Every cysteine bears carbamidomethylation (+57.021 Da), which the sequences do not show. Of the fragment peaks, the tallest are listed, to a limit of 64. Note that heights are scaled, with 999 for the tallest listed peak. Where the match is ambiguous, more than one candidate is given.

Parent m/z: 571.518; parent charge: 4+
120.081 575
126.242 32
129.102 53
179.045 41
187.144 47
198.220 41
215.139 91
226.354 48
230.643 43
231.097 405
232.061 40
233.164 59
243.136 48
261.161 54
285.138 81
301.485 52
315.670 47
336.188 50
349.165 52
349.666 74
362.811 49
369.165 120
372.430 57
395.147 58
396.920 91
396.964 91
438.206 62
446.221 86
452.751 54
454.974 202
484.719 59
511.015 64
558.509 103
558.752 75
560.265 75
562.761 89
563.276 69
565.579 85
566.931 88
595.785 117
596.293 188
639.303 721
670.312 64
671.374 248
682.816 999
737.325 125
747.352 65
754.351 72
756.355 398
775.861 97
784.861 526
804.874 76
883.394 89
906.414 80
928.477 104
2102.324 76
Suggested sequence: EKNTNQGFSSANVSEEEERK
Posterior probability: 90%
Modified residues: none; Molecular formula: C92H147N29O39; Source protein: Uncharacterized protein C19orf44 (C19orf44, Q9H6X5); Protein's organism: Homo sapiens; Observed mass: 2282.043 Da; Residues the ladder does not order: E1-Q6, N12-V13, S14-K20
Identified fragments: y7 (906.414), y9++ +NV (560.265), y10++ +A (595.785), y11++ +S (639.303), y12++ +S (682.816), y13++ +F (756.355), y14++ +G (784.861), y1-H2O (129.102), y13-H2O++ (747.352), y14-H2O++ (775.861), b5-H2O++ (285.138), b6-H2O++ (349.165), b7-H2O (754.351), imm. F (120.081)

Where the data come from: The sample is from Homo sapiens. Protein digestion was performed with trypsin. The technique used to fragment the peptides was HCD.